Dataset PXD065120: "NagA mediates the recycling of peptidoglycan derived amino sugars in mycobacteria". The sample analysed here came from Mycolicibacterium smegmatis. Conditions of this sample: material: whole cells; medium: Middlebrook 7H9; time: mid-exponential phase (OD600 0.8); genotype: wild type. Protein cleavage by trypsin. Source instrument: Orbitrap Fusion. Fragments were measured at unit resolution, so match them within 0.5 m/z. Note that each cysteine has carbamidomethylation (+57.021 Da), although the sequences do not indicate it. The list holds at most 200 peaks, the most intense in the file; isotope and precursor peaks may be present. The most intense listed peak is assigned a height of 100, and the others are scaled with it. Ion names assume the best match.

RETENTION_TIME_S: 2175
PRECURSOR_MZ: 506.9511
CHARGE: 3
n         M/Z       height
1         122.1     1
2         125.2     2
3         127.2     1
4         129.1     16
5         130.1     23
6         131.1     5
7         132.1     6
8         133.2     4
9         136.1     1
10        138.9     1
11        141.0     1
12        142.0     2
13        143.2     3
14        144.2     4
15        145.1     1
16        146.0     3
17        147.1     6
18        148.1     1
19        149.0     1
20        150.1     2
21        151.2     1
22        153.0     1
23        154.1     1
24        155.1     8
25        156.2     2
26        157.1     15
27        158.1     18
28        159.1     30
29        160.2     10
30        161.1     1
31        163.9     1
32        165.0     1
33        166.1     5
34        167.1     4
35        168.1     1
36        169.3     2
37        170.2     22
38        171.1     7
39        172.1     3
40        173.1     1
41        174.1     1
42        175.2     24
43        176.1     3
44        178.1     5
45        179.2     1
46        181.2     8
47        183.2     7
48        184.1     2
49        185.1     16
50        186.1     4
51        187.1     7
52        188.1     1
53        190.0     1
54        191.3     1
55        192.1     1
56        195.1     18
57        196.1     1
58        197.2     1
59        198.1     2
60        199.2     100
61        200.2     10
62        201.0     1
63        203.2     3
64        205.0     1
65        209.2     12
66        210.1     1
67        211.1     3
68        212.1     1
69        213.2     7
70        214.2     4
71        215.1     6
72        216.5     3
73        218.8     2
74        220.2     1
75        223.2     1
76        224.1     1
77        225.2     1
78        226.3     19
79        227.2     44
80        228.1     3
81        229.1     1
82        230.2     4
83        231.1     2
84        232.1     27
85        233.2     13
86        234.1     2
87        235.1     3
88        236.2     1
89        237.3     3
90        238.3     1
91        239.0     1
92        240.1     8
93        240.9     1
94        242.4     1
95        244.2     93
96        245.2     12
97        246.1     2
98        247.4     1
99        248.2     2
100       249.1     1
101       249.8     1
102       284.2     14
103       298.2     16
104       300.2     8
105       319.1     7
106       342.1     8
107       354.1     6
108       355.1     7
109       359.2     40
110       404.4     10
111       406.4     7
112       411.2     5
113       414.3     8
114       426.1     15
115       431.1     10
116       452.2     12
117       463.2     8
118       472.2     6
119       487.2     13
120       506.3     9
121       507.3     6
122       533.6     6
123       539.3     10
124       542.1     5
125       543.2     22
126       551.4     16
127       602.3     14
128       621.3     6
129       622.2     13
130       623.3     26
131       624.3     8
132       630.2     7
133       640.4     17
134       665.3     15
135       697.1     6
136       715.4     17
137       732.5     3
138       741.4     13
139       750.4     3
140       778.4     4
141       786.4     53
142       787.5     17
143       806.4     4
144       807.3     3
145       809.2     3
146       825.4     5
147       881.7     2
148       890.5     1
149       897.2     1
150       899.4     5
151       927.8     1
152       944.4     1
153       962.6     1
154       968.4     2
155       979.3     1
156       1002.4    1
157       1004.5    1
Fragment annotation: 147.1 [y1] | 284.2 [y2] | 355.1 [y3] | 426.1 [y4] | 539.3 [y5] | 640.4 [y6] | 741.4 [y7] | 195.1 [b2] | 170.2 [b4^2] | 452.2 [b5] | 551.4 [b6] | 665.3 [b7] | 778.4 [b8] | 129.1 [y1-18] | 130.1 [y1-17]
Ranked matches:
1. GHGSIVNITTLAAHK | 0.99
Theoretical neutral mass: 1517.8314 Da | Explained intensity: 17% | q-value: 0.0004 | Protein: Oxidoreductase, short chain dehydrogenase/reductase family protein (MSMEG_6753, A0R723) | Neutral mass: 1517.831 Da